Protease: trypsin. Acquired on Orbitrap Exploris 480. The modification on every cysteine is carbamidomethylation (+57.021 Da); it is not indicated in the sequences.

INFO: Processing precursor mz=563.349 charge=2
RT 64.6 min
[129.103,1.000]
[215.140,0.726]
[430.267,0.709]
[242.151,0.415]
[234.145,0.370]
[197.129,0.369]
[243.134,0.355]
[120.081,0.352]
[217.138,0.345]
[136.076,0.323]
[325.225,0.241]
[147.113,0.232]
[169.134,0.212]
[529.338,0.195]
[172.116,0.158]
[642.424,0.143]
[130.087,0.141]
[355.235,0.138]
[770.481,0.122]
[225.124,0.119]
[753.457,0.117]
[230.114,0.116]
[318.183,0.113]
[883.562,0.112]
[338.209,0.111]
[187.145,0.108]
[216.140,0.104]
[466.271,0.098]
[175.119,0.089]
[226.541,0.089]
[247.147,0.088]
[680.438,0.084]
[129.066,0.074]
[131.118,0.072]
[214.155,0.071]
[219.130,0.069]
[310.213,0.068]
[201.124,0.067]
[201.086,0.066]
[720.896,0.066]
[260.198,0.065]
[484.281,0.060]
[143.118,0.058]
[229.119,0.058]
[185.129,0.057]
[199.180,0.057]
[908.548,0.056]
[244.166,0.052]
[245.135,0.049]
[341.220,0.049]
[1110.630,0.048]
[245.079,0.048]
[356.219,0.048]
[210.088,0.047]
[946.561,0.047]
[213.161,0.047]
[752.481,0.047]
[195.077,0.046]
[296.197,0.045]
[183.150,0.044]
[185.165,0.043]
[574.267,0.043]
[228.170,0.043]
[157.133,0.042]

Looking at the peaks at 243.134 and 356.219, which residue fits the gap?
The residue matching the gap of 113.085 is leucine or isoleucine (L/I), residue mass 113.084.

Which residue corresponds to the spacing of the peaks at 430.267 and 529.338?
The residue mass of valine (V) is 99.068, which matches the gap of 99.071.

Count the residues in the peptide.
Its length is 10 residues.

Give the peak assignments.
y2 +KS 234.145, y4 +PV 430.267, y5 +V 529.338, y6 +I 642.424, y7 +Q 770.481, y8 +I 883.562, b2 +EI 243.134, b3 +I 356.219, b4 +Q 484.281, y7-NH3 753.457, b2-H2O 225.124, b3-H2O 338.209, b4-H2O 466.271, a2 215.140, int(VPV) 296.197, int(IVP) 310.213, int(PVK) 325.225, int(QIV) 341.220, int(IIQ) 355.235

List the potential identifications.
* EIIQIVPVKS (confidence 99%)

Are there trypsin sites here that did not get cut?
Yes: after K9 (1 in all).

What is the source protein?
C-terminal processing peptidase (Ferpe_1946, H9UEQ2), residues 182 to 191.

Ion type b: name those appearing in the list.
b2, b3 and b4.

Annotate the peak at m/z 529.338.
Peak at m/z 529.338, assigned y5: the last 5 residues (VPVKS), charge 1+.